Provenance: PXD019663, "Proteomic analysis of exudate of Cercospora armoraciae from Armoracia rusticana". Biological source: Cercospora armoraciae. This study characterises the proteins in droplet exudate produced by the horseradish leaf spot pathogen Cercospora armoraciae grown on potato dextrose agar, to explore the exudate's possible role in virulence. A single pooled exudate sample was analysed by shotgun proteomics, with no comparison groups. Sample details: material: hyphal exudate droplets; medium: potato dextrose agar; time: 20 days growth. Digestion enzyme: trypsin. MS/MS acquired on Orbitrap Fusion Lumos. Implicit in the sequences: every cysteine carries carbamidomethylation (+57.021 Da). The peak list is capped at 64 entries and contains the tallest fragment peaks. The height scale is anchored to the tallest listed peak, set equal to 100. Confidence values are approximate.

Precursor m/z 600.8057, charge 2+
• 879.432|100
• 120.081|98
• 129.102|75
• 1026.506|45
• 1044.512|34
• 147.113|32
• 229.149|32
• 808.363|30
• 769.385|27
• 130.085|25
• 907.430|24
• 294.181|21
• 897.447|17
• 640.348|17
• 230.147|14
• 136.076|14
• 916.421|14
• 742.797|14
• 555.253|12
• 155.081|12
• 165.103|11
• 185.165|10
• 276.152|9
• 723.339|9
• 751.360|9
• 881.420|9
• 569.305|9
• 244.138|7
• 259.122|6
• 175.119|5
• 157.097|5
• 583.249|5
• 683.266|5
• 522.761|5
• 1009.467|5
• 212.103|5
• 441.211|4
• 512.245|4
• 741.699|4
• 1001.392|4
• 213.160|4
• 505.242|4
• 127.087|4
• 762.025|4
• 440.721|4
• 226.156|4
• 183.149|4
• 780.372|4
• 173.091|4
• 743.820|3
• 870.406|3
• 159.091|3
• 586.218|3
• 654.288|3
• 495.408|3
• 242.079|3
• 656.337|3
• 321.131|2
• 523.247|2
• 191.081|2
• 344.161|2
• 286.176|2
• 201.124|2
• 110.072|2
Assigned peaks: y1 +K 147.113, y2 +F 294.181, y7 769.385, y8 +Q 897.447, y9 +F 1044.512, y9 2+ 522.761, b2 +GV 157.097, b5 +FQE(+21.98) 583.249, b6 +A 654.288, b8 +PG 808.363, b9 +V 907.430, y1-NH3 130.085, y8-H2O 879.432, y9-H2O 1026.506, a2 129.102, a5 555.253, int. PG-CO 127.087, int. PG 155.081, Imm-F 120.081
Ranked matches:
  GVFQEAPGVFK and a sodium ion in place of a proton (+21.982 Da), position not fixed by the fragments 90%